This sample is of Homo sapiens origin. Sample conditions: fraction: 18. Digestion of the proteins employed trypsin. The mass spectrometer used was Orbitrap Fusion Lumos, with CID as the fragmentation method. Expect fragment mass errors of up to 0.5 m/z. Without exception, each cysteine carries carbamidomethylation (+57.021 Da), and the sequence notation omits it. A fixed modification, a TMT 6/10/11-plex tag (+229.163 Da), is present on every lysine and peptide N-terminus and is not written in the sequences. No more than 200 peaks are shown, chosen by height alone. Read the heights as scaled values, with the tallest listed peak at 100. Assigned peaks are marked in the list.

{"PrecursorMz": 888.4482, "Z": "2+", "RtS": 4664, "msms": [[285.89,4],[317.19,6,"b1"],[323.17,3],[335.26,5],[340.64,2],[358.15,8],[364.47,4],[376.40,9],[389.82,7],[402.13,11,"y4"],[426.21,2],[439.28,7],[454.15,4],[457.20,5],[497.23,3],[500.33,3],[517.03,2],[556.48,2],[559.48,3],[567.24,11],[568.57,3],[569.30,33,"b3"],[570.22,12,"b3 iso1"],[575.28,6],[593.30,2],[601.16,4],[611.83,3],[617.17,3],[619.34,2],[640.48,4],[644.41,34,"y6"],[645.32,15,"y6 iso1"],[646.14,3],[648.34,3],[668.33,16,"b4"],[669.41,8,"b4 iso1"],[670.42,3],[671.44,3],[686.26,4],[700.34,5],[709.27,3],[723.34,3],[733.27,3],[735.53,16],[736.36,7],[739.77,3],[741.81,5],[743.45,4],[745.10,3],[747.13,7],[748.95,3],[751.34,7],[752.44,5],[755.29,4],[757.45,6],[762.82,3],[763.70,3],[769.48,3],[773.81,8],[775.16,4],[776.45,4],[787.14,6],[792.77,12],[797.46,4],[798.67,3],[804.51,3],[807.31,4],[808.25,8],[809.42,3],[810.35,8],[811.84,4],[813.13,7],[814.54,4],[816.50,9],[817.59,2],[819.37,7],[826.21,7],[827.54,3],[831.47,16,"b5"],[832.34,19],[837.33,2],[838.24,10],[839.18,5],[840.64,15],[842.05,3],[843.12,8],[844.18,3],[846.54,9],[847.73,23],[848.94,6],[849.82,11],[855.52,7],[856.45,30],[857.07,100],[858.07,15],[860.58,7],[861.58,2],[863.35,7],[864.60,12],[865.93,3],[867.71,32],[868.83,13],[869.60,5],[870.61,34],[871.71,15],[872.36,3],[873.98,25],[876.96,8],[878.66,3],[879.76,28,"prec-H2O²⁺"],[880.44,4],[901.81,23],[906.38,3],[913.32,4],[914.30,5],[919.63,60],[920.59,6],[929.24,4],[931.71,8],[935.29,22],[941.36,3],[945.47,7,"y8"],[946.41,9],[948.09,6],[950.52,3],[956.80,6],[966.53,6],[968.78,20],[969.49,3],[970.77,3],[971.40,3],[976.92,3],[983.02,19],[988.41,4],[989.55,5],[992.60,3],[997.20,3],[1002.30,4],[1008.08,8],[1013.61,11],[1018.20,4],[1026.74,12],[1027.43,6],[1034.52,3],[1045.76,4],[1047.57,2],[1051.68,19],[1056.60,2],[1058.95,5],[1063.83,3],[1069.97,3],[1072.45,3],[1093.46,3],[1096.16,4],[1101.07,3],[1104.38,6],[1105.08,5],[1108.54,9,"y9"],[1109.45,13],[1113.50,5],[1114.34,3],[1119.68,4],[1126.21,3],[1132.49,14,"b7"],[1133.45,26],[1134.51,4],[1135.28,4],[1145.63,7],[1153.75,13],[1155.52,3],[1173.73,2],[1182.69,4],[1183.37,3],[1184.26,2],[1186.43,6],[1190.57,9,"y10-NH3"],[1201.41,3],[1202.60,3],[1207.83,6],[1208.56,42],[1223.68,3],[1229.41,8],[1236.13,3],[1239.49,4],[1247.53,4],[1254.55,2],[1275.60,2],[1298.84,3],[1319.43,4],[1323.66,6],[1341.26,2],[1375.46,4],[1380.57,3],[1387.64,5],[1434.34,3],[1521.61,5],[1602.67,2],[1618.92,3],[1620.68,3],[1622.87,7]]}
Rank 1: SHDVYWDIEGAVR
Match confidence: 90%
Next best: n/a
Mods: only the fixed ones
Precursor mass error: -1.3 ppm
Explained intensity: 14%
From protein: GPI-anchor transamidase component PIGS (PIGS, Q96S52)
Protein positions: 240-252
Precursor neutral mass: 1774.882 Da
Order not shown by the fragments: H2-D3, W6-D7, I8-E9, G10-R13